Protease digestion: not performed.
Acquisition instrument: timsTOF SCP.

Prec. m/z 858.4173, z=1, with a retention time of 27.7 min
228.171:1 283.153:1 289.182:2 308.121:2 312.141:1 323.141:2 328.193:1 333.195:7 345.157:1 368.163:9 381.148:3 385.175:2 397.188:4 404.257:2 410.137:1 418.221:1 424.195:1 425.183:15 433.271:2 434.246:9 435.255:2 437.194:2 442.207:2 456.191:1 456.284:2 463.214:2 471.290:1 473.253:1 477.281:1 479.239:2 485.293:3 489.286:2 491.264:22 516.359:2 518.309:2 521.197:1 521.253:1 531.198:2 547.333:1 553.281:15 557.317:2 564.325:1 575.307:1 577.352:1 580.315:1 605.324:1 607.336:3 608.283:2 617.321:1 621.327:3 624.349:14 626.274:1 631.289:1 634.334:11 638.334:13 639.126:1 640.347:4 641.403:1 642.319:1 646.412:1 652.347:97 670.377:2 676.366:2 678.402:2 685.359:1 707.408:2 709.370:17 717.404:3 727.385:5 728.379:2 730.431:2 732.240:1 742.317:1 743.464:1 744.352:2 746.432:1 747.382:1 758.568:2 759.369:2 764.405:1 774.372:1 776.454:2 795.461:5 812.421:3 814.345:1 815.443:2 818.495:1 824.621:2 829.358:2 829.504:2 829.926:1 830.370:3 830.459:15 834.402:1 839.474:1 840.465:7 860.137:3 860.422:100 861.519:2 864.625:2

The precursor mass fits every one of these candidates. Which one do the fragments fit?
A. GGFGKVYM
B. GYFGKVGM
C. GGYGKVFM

B (GYFGKVGM). b and y ions that find a matching peak: 2 for A, 8 for B and 3 for C.

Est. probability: 99%
Interpreted peaks:
* 228.171 = internal KV
* 333.195 = internal FGK
* 368.163 = b3
* 397.188 = a4
* 425.183 = b4
* 434.246 = y4
* 435.255 = y4 isotope
* 491.264 = y5
* 553.281 = b5
* 624.349 = a6
* 634.334 = b6-H2O
* 638.334 = y6
* 652.347 = b6
* 709.370 = b7